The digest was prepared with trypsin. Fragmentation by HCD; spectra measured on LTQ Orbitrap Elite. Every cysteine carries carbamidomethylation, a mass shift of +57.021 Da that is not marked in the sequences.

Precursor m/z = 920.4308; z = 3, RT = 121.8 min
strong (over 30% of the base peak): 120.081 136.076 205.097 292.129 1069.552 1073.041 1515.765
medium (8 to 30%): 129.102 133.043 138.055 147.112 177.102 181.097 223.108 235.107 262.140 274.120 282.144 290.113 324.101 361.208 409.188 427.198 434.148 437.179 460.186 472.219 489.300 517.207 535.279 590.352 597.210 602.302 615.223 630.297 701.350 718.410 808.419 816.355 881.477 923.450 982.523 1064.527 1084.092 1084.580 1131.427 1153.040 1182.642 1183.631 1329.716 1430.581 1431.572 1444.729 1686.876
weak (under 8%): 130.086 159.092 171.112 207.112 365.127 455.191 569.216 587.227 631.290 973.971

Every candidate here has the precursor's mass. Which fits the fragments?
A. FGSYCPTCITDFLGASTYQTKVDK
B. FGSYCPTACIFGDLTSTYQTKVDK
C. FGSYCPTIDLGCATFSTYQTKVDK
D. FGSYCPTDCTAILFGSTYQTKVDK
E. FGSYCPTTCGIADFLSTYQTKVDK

E, that is, FGSYCPTTCGIADFLSTYQTKVDK. The b and y ion matches total 17 for A, 17 for B, 17 for C, 17 for D and 24 for E.

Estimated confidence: confident
Fragment annotation: 120.081 = immonium F | 129.102 = y1-H2O | 130.086 = y1-NH3 | 133.043 = immonium C(cam) | 136.076 = immonium Y | 147.112 = y1 | 171.112 = int(GI) | 177.102 = a2 | 205.097 = b2 | 262.140 = y2 | 274.120 = b3-H2O | 292.129 = b3 | 324.101 = int(YC) | 361.208 = y3 | 427.198 = a4 | 437.179 = b4-H2O | 455.191 = b4 | 460.186 = int(CPTT) | 489.300 = y4 | 517.207 = int(PTTCG) | 535.279 = y9 2+ | 587.227 = a5 | 590.352 = y5 | 597.210 = b5-H2O | 615.223 = b5 | 718.410 = y6 | 881.477 = y7 | 923.450 = y16 2+ | 973.971 = y17 2+ | 982.523 = y8 | 1064.527 = y19-NH3 2+ | 1069.552 = y9 | 1073.041 = y19 2+ | 1131.427 = b10 | 1153.040 = y20 2+ | 1182.642 = y10 | 1329.716 = y11 | 1430.581 = b13 | 1431.572 = b13 iso1 | 1444.729 = y12 | 1515.765 = y13